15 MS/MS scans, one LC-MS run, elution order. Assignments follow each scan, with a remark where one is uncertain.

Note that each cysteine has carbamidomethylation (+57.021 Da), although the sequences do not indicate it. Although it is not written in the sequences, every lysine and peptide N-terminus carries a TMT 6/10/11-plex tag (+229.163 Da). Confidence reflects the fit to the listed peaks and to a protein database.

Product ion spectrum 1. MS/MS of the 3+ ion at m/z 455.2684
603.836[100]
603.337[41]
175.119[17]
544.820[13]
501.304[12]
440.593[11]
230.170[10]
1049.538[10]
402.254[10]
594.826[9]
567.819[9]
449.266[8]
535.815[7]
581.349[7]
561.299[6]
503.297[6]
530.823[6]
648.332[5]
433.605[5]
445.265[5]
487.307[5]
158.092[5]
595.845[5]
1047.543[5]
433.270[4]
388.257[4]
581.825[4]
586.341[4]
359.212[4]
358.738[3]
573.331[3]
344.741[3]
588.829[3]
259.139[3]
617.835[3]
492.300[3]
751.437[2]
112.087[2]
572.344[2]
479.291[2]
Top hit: EKSPTSTR 0.99
Molecular formula: C52[13C]8H104N14[15N]2O19; Cleavages seen: 6 of 7; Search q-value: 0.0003
Annotated peaks: 112.087 R-NH3 immonium | 158.092 y1-NH3 | 175.119 y1 | 230.170 whole tag | 259.139 y2-NH3 | 358.738 b2²⁺ | 359.212 b1 | 402.254 b3²⁺ | 449.266 precursor-H2O³⁺ | 492.300 b5-H2O²⁺ | 501.304 b5²⁺ | 503.297 y7²⁺ | 535.815 b6-H2O²⁺ | 544.820 b6²⁺ | 561.299 y5 | 586.341 b7-H2O²⁺ | 648.332 y6

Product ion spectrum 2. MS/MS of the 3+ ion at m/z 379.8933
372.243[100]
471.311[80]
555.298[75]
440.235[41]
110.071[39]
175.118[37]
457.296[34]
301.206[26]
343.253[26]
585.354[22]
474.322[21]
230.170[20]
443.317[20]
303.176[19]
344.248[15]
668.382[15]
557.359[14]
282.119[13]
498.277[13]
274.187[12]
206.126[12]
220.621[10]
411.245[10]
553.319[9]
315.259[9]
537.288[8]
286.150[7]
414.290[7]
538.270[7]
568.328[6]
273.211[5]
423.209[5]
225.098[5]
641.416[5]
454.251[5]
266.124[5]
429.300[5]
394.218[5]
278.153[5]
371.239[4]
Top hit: LNQLHQR 0.99
Molecular formula: C46[13C]4H85N16[15N]O13; Cleavages seen: 6 of 6; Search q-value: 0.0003
Annotated peaks: 110.071 H immonium | 175.118 y1 | 220.621 y3²⁺ | 230.170 whole tag | 286.150 y2-NH3 | 303.176 y2 | 315.259 a1 | 343.253 b1 | 423.209 y3-NH3 | 429.300 a2 | 440.235 y3 | 457.296 b2 | 553.319 y4 | 557.359 a3 | 568.328 b3-NH3 | 585.354 b3

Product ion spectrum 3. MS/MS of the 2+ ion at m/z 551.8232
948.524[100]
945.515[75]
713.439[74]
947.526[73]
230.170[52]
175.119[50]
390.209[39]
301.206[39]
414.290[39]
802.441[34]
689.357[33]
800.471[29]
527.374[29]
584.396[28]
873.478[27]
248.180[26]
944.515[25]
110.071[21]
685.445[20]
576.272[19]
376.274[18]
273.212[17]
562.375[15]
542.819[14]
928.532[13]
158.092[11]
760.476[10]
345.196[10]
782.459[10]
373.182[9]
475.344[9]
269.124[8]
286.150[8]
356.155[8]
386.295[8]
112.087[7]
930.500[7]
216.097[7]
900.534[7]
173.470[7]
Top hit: AILGESQR 0.99
Molecular formula: C44[13C]4H84N13[15N]O15; Cleavages seen: 7 of 7; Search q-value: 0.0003
Annotated peaks: 112.087 R-NH3 immonium | 158.092 y1-NH3 | 175.119 y1 | 216.097 internal SQ | 230.170 whole tag | 273.212 a1 | 286.150 y2-NH3 | 301.206 b1 | 373.182 y3-NH3 | 386.295 a2 | 390.209 y3 | 414.290 b2 | 527.374 b3 | 542.819 precursor-H2O²⁺ | 576.272 y5 | 584.396 b4 | 685.445 a5 | 689.357 y6 | 713.439 b5 | 782.459 b6-H2O | 800.471 b6 | 802.441 y7 | 900.534 a7 | 928.532 b7

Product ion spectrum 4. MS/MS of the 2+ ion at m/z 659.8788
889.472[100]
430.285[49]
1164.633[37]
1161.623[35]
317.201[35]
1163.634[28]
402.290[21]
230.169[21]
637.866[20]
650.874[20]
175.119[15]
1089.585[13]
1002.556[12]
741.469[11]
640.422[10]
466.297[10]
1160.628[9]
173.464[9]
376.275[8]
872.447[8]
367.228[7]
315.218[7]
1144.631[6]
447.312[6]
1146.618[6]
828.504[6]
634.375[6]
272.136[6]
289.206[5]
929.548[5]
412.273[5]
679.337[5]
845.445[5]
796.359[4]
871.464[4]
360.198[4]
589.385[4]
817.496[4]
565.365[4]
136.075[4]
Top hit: SIPLTSTTNR 0.99
Molecular formula: C53[13C]4H100N15[15N]O19; Cleavages seen: 7 of 9; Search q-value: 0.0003
Annotated peaks: 175.119 y1 | 230.169 whole tag | 272.136 y2-NH3 | 289.206 a1 | 317.201 b1 | 402.290 a2 | 412.273 b2-H2O | 430.285 b2 | 640.422 b4 | 650.874 precursor-H2O²⁺ | 679.337 y6 | 741.469 b5 | 828.504 b6 | 871.464 y8-H2O | 872.447 y8-NH3 | 889.472 y8 | 929.548 b7 | 1002.556 y9 | 1144.631 b9

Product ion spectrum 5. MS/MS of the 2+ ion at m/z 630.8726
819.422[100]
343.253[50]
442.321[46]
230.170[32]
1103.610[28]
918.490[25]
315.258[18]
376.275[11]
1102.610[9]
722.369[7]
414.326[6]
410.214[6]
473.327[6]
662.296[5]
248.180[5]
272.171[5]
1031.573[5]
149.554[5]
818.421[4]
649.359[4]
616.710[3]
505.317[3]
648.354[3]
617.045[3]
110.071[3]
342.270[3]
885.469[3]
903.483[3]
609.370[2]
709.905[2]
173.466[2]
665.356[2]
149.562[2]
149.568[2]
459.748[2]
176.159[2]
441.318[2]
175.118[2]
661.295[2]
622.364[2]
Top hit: IVPGCEK 0.99
Molecular formula: C50[13C]8H99N11[15N]2O15S; Cleavages seen: 5 of 6; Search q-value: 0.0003
Annotated peaks: 230.170 whole tag | 315.258 a1 | 343.253 b1 | 376.275 y1 | 410.214 y5²⁺ | 414.326 a2 | 442.321 b2 | 459.748 y6²⁺ | 505.317 y2 | 622.364 precursor-NH3²⁺ | 722.369 y4 | 819.422 y5 | 885.469 b6 | 918.490 y6

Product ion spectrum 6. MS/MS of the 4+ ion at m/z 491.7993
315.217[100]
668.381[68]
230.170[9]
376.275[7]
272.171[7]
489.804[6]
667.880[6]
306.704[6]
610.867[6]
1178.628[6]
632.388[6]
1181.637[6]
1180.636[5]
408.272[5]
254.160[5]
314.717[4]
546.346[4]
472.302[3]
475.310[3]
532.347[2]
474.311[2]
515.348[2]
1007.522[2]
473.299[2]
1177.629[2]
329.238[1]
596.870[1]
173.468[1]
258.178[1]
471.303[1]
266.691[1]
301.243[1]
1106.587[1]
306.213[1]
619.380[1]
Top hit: VKEYIEDPRK 0.99
Molecular formula: C81[13C]12H153N18[15N]3O24; Cleavages seen: 8 of 9; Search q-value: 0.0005
Annotated peaks: 230.170 whole tag | 254.160 internal PR | 258.178 y2-NH3²⁺ | 266.691 y2²⁺ | 301.243 a1 | 306.704 y3-NH3²⁺ | 315.217 y3²⁺ | 329.238 b1 | 376.275 y1 | 408.272 b3²⁺ | 489.804 b4²⁺ | 515.348 y2-NH3 | 546.346 b5²⁺ | 610.867 b6²⁺ | 668.381 b7²⁺

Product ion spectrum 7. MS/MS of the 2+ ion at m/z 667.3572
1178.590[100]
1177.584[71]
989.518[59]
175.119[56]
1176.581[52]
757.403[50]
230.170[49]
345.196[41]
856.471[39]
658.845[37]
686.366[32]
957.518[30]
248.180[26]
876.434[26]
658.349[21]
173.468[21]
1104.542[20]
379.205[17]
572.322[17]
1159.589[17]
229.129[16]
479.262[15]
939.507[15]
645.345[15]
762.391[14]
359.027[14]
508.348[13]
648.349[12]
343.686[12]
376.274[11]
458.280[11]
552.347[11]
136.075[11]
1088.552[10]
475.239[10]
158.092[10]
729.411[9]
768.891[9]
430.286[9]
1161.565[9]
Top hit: DLNNAVTMAR 0.99
Molecular formula: C52[13C]4H97N16[15N]O18S; Cleavages seen: 9 of 9; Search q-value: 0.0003
Annotated peaks: 158.092 y1-NH3 | 175.119 y1 | 229.129 y2-NH3 | 230.170 whole tag | 345.196 b1 | 430.286 a2 | 458.280 b2 | 572.322 b3 | 648.349 y6 | 658.349 precursor-H2O²⁺ | 658.845 precursor-NH3²⁺ | 686.366 b4 | 729.411 a5 | 757.403 b5 | 762.391 y7 | 856.471 b6 | 876.434 y8 | 939.507 b7-H2O | 957.518 b7 | 989.518 y9 | 1088.552 b8 | 1159.589 b9

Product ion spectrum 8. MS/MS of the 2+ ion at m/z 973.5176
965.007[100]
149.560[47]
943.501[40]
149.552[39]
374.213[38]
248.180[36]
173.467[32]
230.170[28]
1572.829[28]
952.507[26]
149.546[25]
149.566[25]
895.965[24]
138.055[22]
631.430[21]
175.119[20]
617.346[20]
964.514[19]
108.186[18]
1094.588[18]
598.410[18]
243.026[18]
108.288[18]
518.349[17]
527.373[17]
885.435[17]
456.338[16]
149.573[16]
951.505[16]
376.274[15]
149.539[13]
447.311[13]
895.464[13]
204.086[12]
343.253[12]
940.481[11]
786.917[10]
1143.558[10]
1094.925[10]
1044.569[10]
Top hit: ATTSAMLRPELGDQAR 0.60
Annotated peaks: 175.119 y1 | 230.170 whole tag | 374.213 y3 | 786.917 b13²⁺ | 885.435 y8 | 964.514 precursor-H2O²⁺ | 965.007 precursor-NH3²⁺ | 1044.569 b8-NH3 | 1572.829 b13

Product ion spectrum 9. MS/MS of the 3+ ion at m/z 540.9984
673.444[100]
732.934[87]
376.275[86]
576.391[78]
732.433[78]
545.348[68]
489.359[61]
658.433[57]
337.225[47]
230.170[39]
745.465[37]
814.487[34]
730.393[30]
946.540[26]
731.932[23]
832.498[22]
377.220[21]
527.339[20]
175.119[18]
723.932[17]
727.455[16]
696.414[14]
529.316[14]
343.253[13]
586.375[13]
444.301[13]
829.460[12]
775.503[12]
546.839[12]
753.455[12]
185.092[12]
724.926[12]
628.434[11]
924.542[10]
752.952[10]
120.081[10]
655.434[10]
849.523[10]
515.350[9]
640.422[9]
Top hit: GIESNVFLKR 0.90
Molecular formula: C68[13C]8H127N17[15N]2O19; Cleavages seen: 4 of 9; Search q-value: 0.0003
Annotated peaks: 120.081 F immonium | 175.119 y1 | 230.170 whole tag | 515.350 y2-NH3 | 529.316 b3 | 546.839 y7²⁺ | 628.434 y3-NH3 | 723.932 b9²⁺ | 730.393 b5 | 775.503 y4-NH3 | 829.460 b6

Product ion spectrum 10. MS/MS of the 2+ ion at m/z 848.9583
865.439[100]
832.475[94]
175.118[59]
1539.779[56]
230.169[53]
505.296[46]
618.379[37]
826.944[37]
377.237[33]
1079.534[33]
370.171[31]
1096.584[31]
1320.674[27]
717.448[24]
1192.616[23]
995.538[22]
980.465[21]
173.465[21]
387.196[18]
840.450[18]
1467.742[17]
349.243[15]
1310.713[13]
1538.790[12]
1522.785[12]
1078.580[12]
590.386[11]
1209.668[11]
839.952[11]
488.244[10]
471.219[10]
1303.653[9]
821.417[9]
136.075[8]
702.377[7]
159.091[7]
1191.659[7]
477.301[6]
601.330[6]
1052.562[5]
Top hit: FQIVDYTITPDR 0.99
Molecular formula: C75[13C]4H122N17[15N]O23; Cleavages seen: 10 of 11; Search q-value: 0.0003
Annotated peaks: 136.075 Y immonium | 175.118 y1 | 230.169 whole tag | 349.243 a1 | 370.171 y3-NH3 | 377.237 b1 | 387.196 y3 | 471.219 y4-NH3 | 477.301 a2 | 488.244 y4 | 505.296 b2 | 590.386 a3 | 601.330 y5 | 618.379 b3 | 702.377 y6 | 717.448 b4 | 832.475 b5 | 839.952 precursor-H2O²⁺ | 840.450 precursor-NH3²⁺ | 865.439 y7 | 980.465 y8 | 995.538 b6 | 1078.580 b7-H2O | 1079.534 y9 | 1096.584 b7 | 1191.659 b8-H2O | 1192.616 y10 | 1209.668 b8 | 1303.653 y11-NH3 | 1310.713 b9 | 1320.674 y11 | 1522.785 b11

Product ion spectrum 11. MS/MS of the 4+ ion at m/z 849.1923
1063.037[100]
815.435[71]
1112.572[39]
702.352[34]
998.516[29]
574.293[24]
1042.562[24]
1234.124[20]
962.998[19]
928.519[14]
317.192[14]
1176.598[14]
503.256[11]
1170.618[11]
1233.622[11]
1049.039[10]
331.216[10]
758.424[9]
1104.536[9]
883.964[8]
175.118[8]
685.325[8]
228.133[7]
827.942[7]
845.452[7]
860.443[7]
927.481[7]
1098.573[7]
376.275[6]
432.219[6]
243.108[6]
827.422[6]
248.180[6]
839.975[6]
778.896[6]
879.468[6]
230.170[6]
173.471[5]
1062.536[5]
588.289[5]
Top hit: TPTGTASSGDAAGPRPLSAAEVQNIIQAADAAR 0.99
Molecular formula: C139[13C]4H238N43[15N]O51; Cleavages seen: 21 of 32; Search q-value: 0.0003
Annotated peaks: 175.118 y1 | 228.133 internal VQ | 230.170 whole tag | 243.108 internal QN | 317.192 y3 | 331.216 b1 | 432.219 y4 | 503.256 y5 | 574.293 y6 | 685.325 y7-NH3 | 702.352 y7 | 758.424 b6 | 778.896 b15²⁺ | 815.435 y8 | 827.422 b16²⁺ | 845.452 b7 | 883.964 b17²⁺ | 927.481 b18²⁺ | 928.519 y9 | 962.998 b19²⁺ | 998.516 b20²⁺ | 1042.562 y10 | 1063.037 b21²⁺ | 1104.536 b10 | 1112.572 b22²⁺ | 1170.618 y11 | 1176.598 b23²⁺ | 1233.622 b24²⁺ | 1234.124 b24²⁺ 13C

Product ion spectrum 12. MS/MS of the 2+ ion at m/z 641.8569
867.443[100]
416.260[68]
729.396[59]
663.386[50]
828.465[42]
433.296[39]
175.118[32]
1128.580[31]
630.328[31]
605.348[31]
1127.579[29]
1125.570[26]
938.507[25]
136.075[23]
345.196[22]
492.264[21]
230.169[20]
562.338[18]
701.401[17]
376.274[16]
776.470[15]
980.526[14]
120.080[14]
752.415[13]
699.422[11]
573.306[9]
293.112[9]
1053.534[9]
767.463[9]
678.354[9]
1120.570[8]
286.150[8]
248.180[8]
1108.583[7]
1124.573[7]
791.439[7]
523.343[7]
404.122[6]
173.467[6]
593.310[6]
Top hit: DFIFDLQR 0.90
Molecular formula: C57[13C]4H92N13[15N]O16; Cleavages seen: 7 of 7; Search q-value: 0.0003
Annotated peaks: 120.080 F immonium | 175.118 y1 | 230.169 whole tag | 286.150 y2-NH3 | 345.196 b1 | 416.260 y3 | 492.264 b2 | 605.348 b3 | 678.354 y5 | 752.415 b4 | 791.439 y6 | 867.443 b5 | 938.507 y7 | 980.526 b6 | 1108.583 b7

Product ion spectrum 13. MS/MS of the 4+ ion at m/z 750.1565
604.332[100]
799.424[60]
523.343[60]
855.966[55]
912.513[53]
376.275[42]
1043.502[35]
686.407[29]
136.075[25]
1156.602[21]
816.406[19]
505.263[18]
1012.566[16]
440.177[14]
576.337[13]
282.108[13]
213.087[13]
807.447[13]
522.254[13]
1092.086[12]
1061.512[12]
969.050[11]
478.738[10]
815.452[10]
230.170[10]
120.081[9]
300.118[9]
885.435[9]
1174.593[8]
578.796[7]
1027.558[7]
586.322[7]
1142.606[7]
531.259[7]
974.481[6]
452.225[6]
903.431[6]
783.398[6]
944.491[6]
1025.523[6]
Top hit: GMSVPDSASLLLGRPLTEEEYFK 0.99
Molecular formula: C129[13C]8H219N29[15N]2O41S; Cleavages seen: 15 of 22; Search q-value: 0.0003
Annotated peaks: 120.081 F immonium | 136.075 Y immonium | 213.087 internal PD | 230.170 whole tag | 282.108 internal PDS-H2O | 300.118 internal PDS | 376.275 y1 | 505.263 b3 | 523.343 y2 | 576.337 a4 | 586.322 b4-H2O | 604.332 b4 | 686.407 y3 | 799.424 y11²⁺ | 807.447 b14²⁺ | 815.452 y4 | 816.406 b6 | 855.966 b15²⁺ | 885.435 b7-H2O | 912.513 b16²⁺ | 944.491 y5 | 969.050 y14²⁺ | 974.481 b8 | 1012.566 y15²⁺ | 1027.558 b18²⁺ | 1043.502 b9-H2O | 1061.512 b9 | 1092.086 b19²⁺ | 1156.602 b20²⁺ | 1174.593 b10

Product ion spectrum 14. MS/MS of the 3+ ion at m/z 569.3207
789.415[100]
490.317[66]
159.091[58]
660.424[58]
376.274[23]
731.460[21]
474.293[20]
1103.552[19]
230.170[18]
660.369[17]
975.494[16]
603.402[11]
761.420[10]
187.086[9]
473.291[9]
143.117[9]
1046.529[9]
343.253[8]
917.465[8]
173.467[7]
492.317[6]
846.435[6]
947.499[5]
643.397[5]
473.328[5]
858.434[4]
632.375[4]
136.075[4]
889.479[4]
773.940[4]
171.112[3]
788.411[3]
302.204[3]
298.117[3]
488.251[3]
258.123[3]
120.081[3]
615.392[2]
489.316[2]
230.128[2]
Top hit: IMWEWAGLNK 0.99
Molecular formula: C75[13C]8H126N16[15N]2O18S; Cleavages seen: 9 of 9; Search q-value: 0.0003
Annotated peaks: 143.117 internal GL-CO | 159.091 W immonium | 171.112 internal GL | 230.128 internal WA-CO | 230.170 whole tag | 258.123 internal WA | 302.204 y3²⁺ | 343.253 b1 | 376.274 y1 | 473.291 y2-NH3 | 474.293 b2 | 490.317 y2 | 603.402 y3 | 632.375 a3 | 643.397 y4-NH3 | 660.369 b3 | 660.424 y4 | 731.460 y5 | 761.420 a4 | 789.415 b4 | 947.499 a5 | 975.494 b5 | 1046.529 b6 | 1103.552 b7

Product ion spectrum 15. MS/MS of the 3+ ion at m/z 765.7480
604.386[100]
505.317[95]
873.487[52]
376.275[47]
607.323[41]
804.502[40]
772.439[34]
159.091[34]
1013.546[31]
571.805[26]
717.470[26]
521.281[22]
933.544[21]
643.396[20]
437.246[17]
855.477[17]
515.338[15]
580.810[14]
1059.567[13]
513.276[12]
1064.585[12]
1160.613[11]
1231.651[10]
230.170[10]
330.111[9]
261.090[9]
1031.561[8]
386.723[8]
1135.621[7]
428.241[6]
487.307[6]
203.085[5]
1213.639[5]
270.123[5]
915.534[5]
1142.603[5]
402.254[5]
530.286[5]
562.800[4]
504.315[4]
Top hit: ATIQETWTAMESLVEK 0.99
Molecular formula: C96[13C]8H169N21[15N]2O32S; Cleavages seen: 14 of 15; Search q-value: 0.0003
Annotated peaks: 159.091 W immonium | 203.085 internal AM | 230.170 whole tag | 261.090 internal ME | 376.275 y1 | 402.254 b2 | 487.307 y2-H2O | 505.317 y2 | 515.338 b3 | 604.386 y3 | 643.396 b4 | 717.470 y4 | 772.439 b5 | 804.502 y5 | 855.477 b6-H2O | 873.487 b6 | 915.534 y6-H2O | 933.544 y6 | 1059.567 b7 | 1064.585 y7 | 1135.621 y8 | 1142.603 b8-H2O | 1160.613 b8 | 1213.639 b9-H2O | 1231.651 b9

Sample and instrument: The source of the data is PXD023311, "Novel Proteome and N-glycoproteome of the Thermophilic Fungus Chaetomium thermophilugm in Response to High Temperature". Origin (species): Thermochaetoides thermophila. Mycelium ground in liquid nitrogen, phenol extraction, trypsin digestion, TMT-10plex labelling, high-pH reversed-phase fractionation; HILIC glycopeptide enrichment with PNGase F deglycosylation; nanoLC-MS/MS data-dependent acquisition on Orbitrap. The proteins underwent trypsin digestion. Peptides were fragmented with HCD and the spectra were recorded on Q Exactive Plus.